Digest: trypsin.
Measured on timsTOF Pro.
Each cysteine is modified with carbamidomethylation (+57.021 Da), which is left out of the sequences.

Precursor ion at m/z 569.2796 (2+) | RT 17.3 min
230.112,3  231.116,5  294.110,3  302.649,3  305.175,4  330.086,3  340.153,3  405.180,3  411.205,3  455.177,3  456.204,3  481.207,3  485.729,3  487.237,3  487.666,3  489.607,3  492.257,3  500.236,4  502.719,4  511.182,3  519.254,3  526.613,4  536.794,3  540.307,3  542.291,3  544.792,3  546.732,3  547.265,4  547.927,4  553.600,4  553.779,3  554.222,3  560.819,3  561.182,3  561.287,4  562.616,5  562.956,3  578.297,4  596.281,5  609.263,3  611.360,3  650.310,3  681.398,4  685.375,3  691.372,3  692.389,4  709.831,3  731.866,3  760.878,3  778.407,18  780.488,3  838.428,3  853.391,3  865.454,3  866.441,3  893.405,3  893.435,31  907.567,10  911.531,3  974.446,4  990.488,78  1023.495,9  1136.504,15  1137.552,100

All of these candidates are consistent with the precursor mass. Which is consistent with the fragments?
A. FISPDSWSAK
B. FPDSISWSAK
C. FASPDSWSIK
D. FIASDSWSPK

B, which is FPDSISWSAK.

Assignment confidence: near certain
Fragment annotation:
  487.237 y9-NH3 2+
  500.236 PDSIS internal
  578.297 y5
  691.372 y6
  778.407 y7
  893.435 y8
  990.488 y9
  1137.552 precursor